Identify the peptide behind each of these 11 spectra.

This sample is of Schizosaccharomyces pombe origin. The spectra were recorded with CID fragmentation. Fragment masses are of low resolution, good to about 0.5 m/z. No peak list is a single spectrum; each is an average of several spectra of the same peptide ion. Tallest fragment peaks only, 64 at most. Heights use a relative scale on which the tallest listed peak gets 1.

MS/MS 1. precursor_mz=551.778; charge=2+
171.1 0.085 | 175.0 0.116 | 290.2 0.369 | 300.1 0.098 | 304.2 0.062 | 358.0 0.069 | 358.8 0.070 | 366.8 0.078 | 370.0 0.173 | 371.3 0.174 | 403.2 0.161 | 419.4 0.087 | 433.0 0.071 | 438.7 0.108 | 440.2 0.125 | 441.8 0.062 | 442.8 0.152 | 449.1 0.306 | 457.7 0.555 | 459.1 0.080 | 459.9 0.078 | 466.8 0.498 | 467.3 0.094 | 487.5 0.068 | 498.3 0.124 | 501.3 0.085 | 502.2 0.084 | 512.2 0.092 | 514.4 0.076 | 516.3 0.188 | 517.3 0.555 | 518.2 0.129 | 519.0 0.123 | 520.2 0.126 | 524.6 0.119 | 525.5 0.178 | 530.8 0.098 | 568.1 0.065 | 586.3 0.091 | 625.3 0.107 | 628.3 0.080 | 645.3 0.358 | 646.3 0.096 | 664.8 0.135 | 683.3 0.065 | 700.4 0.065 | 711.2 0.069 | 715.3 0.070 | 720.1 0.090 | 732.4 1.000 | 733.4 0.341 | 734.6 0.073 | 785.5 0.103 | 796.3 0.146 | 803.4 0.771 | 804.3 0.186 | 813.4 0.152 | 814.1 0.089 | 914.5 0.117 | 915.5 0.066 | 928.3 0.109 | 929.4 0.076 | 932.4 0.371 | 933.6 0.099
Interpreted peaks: 171.1 b2 | 175.0 y1 | 290.2 y2 | 300.1 b3 | 366.8 y6++ | 371.3 b4 | 403.2 y3 | 440.2 b5-H2O | 466.8 y8++ | 514.4 y9-H2O++ | 517.3 y4 | 518.2 y4 M+1 | 586.3 b6 | 628.3 y5-NH3 | 645.3 y5 | 646.3 y5 M+1 | 683.3 b7-NH3 | 700.4 b7 | 715.3 y6-NH3 | 732.4 y6 | 733.4 y6 M+1 | 796.3 b8-NH3 | 803.4 y7 | 804.3 y7 M+1 | 813.4 b8 | 928.3 b9 | 929.4 b9 M+1 | 932.4 y8 | 933.6 y8 M+1
Possible identities:
1) GIEASQNLDR, 0.99

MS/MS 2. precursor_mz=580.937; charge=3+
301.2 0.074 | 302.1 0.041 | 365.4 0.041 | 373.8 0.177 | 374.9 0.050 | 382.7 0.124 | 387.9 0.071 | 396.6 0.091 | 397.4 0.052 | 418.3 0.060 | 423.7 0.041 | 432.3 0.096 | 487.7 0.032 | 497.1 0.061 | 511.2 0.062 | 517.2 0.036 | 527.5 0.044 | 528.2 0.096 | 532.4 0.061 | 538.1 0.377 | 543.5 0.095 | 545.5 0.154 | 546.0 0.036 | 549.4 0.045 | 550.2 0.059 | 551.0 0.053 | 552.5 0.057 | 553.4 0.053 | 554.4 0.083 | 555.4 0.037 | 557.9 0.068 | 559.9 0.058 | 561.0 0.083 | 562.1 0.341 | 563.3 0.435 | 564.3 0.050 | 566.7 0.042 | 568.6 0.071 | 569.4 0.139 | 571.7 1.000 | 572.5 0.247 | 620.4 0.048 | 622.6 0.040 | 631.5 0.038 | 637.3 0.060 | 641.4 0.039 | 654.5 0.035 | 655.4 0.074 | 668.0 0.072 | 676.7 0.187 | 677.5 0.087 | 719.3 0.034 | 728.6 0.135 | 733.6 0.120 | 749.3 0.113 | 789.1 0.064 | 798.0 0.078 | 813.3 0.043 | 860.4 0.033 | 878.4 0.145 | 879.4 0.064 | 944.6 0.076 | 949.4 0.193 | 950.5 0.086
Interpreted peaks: 396.6 b7++ or y10+++ | 432.3 b8++ | 538.1 y14+++ | 554.4 b5 | 555.4 b5 M+1 | 620.4 y5 | 637.3 b6-H2O | 641.4 b11++ | 655.4 b6 | 676.7 b12++ | 728.6 y13++ | 733.6 b13++ | 749.3 y6 | 878.4 y7 | 879.4 y7 M+1 | 949.4 y8 | 950.5 y8 M+1
Possible identities:
1) ERPGNTHAEEC[+57.0215]AIEK, 0.99

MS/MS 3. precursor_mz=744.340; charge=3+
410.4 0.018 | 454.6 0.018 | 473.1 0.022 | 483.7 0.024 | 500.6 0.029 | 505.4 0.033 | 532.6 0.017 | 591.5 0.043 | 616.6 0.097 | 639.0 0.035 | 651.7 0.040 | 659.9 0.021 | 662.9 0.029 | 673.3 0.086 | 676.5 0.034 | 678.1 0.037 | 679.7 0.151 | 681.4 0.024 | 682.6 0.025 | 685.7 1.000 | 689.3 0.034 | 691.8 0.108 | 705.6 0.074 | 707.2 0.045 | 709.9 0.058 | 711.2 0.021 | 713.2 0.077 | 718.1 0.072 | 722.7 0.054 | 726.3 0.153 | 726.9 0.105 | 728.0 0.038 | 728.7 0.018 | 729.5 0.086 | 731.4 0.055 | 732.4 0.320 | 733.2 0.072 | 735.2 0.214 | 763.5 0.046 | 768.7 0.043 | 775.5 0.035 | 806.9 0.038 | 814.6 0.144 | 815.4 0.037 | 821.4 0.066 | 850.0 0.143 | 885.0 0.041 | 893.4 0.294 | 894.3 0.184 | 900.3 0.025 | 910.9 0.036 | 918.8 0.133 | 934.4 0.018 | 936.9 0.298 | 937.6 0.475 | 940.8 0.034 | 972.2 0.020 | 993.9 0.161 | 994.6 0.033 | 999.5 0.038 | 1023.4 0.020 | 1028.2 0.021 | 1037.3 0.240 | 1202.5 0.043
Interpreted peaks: 591.5 y5 | 616.6 y11++ | 685.7 y12++ | 689.3 y6-NH3 | 691.8 y19+++ | 763.5 b15++ | 814.6 y14++ | 821.4 y7 | 850.0 y15++ | 893.4 y16++ | 934.4 y8 | 936.9 y17++ | 993.9 y18++ | 999.5 b10 | 1037.3 y19++
Possible identities:
1) ASSISSAEEHPSNIDDSSIER, 0.99

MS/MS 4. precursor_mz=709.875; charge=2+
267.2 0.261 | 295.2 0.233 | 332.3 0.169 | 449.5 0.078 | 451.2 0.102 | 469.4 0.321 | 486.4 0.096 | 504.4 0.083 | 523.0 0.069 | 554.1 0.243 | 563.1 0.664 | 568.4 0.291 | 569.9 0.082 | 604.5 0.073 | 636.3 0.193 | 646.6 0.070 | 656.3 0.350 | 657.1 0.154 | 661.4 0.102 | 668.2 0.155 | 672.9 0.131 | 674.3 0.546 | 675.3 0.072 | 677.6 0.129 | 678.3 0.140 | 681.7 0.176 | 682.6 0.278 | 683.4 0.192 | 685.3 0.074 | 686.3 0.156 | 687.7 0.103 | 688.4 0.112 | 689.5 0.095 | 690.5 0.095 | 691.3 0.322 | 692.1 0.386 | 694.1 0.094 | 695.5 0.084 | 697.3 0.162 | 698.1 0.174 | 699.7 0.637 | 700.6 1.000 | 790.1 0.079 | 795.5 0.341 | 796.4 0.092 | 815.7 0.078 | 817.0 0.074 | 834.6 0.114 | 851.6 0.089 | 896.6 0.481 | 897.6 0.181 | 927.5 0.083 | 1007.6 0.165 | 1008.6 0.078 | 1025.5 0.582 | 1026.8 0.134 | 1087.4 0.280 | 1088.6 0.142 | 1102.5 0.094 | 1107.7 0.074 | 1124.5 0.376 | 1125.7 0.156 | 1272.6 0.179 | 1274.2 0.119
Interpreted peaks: 267.2 a2 | 295.2 b2 | 332.3 y3 | 451.2 y4-H2O | 469.4 y4 | 563.1 y10++ | 568.4 y5 | 636.3 y11++ | 681.7 y6 | 700.6 parent-H2O++ | 795.5 y7 | 796.4 y7 M+1 | 834.6 b7-NH3 | 851.6 b7 | 896.6 y8 | 897.6 y8 M+1 | 1007.6 y9-H2O | 1025.5 y9 | 1107.7 y10-NH3 | 1124.5 y10 | 1125.7 y10 M+1 | 1272.6 b11
Possible identities:
1) FFVETNIVHGQK, 0.99

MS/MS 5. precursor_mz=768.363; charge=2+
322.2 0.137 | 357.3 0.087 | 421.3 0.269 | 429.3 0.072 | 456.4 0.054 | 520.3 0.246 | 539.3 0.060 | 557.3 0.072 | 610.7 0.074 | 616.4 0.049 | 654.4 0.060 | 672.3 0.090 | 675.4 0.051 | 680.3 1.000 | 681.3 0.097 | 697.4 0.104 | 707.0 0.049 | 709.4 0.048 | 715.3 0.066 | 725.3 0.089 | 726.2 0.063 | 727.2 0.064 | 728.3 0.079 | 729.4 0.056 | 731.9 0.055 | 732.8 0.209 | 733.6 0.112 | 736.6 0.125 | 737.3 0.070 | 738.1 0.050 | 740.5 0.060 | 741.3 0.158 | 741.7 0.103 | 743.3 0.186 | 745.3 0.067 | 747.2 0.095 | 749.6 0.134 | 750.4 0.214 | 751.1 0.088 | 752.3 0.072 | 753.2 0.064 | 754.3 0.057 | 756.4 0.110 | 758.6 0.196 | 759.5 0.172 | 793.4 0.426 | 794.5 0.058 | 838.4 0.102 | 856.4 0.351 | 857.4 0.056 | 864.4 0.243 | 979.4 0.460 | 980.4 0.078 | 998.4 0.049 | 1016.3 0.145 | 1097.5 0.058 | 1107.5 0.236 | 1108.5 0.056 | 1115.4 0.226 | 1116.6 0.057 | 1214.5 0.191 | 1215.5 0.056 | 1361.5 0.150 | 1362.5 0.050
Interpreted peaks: 322.2 y2 | 421.3 y3 | 429.3 b4 | 520.3 y4 | 539.3 b5-H2O | 557.3 b5 | 610.7 y10++ | 672.3 b6 | 675.4 y11++ | 680.3 y5 | 681.3 y5 M+1 | 715.3 a7 | 725.3 b7-H2O | 732.8 y12++ | 743.3 b7 | 793.4 y6 | 794.5 y6 M+1 | 838.4 b8-H2O | 856.4 b8 | 857.4 b8 M+1 | 864.4 y7 | 979.4 y8 | 980.4 y8 M+1 | 998.4 b9-H2O | 1016.3 b9 | 1097.5 b10-H2O | 1107.5 y9 | 1108.5 y9 M+1 | 1115.4 b10 | 1116.6 b10 M+1 | 1214.5 b11 | 1215.5 b11 M+1 | 1361.5 b12 | 1362.5 b12 M+1
Possible identities:
1) ADELQDALC[+57.0215]VVM[+15.9949]R, 0.99

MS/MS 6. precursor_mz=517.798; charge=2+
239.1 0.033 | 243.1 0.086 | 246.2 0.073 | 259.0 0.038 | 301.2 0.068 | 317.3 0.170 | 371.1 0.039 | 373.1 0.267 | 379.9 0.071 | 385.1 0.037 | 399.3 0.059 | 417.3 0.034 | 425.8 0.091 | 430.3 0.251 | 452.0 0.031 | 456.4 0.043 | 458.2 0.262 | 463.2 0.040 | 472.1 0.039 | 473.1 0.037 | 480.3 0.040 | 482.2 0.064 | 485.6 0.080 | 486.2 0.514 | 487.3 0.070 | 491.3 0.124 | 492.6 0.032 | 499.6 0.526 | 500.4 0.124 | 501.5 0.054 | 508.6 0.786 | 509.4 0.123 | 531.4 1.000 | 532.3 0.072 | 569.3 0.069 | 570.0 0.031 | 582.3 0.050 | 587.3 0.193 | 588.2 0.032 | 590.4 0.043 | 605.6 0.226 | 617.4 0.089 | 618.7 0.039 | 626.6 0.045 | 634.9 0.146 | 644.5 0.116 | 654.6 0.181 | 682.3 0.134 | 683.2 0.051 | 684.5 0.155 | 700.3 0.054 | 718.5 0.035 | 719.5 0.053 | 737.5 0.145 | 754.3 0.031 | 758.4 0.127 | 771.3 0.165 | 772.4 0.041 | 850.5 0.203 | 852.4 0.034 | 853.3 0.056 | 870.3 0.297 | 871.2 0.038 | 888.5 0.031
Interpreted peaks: 246.2 y2 | 317.3 y3 | 430.3 y4 | 486.2 b4-H2O | 508.6 parent-H2O++ | 531.4 y5 | 532.3 y5 M+1 | 587.3 b5-H2O | 588.2 b5-H2O M+1 | 644.5 y6 | 718.5 b6 | 758.4 y7 | 888.5 b8
Possible identities:
1) EFNLTLAVK, 0.99

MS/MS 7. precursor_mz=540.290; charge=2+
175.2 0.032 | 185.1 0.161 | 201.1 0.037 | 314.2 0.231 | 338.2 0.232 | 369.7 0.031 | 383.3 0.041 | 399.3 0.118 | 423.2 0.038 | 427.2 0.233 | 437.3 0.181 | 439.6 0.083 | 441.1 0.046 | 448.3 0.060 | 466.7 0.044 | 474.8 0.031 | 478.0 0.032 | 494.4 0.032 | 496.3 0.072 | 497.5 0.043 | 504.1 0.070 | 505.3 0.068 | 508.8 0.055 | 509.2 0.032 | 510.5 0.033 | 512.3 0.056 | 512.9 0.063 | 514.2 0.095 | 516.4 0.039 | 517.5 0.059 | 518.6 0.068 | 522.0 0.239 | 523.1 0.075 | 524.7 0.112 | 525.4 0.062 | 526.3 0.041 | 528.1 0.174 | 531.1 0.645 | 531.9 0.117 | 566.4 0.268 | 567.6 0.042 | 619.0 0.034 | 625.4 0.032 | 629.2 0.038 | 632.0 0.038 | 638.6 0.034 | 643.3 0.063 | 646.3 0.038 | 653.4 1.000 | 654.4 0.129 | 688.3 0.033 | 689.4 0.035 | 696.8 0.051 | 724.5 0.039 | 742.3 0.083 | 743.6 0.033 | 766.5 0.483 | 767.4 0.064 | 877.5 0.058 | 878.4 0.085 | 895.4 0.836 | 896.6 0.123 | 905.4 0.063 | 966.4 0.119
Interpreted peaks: 175.2 y1 | 185.1 b2 | 314.2 b3 | 338.2 y2 | 399.3 a4 | 427.2 b4 | 437.3 y3 | 496.3 b5-H2O | 514.2 b5 | 531.1 parent-H2O++ | 566.4 y4 | 567.6 y4 M+1 | 625.4 b6-H2O | 643.3 b6 | 653.4 y5 | 654.4 y5 M+1 | 724.5 b7-H2O | 742.3 b7 | 766.5 y6 | 767.4 y6 M+1 | 878.4 y7-NH3 | 895.4 y7 | 896.6 y7 M+1 | 905.4 b8 | 966.4 y8
Possible identities:
1) IAEISEVYR, 0.99

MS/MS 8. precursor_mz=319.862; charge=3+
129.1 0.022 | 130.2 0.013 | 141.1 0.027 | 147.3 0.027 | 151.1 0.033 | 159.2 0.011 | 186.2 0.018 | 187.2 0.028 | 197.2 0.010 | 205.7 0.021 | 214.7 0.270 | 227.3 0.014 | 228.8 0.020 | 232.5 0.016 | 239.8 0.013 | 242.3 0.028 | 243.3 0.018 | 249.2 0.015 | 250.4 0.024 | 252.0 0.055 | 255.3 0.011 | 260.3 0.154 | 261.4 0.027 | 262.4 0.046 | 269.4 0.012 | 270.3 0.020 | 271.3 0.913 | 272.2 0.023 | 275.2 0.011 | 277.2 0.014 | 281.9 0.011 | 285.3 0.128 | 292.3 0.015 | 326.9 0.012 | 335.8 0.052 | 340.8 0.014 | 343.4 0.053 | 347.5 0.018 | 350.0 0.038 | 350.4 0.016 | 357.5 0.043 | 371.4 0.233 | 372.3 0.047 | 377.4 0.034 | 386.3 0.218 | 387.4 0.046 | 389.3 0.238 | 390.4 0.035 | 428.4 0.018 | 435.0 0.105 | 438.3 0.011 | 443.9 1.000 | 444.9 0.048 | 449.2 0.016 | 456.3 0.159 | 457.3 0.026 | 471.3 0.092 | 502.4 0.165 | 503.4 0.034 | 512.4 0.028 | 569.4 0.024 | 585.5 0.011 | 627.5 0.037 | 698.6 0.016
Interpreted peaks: 147.3 y1 | 187.2 b2 | 242.3 y2-H2O | 260.3 y2 | 285.3 b5++ | 350.0 b6++ | 386.3 y6++ | 389.3 y3 | 390.4 y3 M+1 | 435.0 y7-H2O++ | 443.9 y7++ | 456.3 b4 | 457.3 b4 M+1 | 502.4 y4 | 503.4 y4 M+1 | 569.4 b5
Possible identities:
1) ADRILEIK, 0.99

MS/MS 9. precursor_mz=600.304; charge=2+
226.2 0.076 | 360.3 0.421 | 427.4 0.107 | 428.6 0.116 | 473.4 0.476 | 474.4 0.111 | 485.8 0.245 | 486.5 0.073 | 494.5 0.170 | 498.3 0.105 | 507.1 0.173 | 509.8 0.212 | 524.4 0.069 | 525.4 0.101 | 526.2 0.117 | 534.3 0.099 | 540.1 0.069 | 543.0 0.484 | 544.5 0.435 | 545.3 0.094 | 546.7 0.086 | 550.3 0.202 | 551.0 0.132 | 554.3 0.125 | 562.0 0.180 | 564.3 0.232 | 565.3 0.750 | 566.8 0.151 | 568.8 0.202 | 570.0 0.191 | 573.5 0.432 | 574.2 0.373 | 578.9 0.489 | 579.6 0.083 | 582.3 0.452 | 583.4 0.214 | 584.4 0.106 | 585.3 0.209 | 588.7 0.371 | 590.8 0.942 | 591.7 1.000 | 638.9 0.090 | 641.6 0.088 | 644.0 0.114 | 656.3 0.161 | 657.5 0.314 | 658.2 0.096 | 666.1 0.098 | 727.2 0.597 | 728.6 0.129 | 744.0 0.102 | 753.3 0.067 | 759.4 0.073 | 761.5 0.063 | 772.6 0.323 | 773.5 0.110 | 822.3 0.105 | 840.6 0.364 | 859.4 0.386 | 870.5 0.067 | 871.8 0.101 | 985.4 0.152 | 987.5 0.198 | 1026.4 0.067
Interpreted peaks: 360.3 y3 | 473.4 y4 | 474.4 y4 M+1 | 494.5 y9++ | 525.4 b5-H2O | 526.2 b5-NH3 | 543.0 y10++ | 544.5 y5 | 591.7 parent-H2O++ | 656.3 b6 | 657.5 y6 | 727.2 b7 | 772.6 y7 | 773.5 y7 M+1 | 840.6 b8 | 859.4 y8 | 987.5 y9
Possible identities:
1) DPQSDLAINAR, 0.99

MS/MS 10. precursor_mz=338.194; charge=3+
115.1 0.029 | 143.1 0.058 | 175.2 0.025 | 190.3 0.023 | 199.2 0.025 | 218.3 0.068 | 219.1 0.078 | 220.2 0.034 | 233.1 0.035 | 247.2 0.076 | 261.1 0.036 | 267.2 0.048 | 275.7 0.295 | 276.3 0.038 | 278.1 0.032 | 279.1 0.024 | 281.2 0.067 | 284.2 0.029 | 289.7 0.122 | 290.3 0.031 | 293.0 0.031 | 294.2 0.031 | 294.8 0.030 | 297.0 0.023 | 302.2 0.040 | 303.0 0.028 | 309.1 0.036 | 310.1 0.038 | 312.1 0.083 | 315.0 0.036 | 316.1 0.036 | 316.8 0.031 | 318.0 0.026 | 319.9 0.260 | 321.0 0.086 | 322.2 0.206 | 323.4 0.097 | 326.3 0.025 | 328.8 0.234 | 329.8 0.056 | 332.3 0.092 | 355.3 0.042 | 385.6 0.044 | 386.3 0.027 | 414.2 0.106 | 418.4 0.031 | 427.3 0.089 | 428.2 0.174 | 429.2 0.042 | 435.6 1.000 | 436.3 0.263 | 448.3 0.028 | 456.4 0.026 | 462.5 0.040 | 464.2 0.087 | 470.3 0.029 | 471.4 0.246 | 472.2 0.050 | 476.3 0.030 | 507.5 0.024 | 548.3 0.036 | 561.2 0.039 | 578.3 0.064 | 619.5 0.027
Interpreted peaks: 143.1 b2 | 175.2 y1 | 289.7 b6++ | 322.2 y2 | 332.3 parent-H2O+++ | 435.6 y7++ or y3 | 471.4 y8++ | 548.3 y4 | 578.3 b6 | 619.5 y5
Possible identities:
1) AANHALLFR, 0.99

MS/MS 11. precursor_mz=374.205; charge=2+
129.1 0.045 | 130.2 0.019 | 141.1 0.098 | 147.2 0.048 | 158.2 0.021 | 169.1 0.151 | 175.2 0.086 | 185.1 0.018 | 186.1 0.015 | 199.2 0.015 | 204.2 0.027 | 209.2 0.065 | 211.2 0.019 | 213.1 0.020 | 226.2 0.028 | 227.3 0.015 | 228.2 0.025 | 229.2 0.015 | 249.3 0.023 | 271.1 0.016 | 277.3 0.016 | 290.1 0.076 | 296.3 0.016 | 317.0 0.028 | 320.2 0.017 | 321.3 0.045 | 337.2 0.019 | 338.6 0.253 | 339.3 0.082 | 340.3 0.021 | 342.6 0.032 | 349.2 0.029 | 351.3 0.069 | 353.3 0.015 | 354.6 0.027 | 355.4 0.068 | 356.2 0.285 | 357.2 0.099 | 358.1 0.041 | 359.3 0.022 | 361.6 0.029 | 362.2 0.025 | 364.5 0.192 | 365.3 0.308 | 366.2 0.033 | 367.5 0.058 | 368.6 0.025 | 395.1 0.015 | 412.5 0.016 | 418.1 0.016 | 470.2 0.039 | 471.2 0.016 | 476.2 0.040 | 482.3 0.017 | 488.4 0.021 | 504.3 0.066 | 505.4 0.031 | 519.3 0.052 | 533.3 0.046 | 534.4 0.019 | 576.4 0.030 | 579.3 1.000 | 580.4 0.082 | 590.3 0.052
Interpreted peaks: 129.1 y1-H2O | 141.1 a2 | 147.2 y1 | 169.1 b2 | 338.6 y6++ | 365.3 parent-H2O++ | 579.3 y5 | 580.4 y5 M+1
Possible identities:
1) APPAYTK, 0.98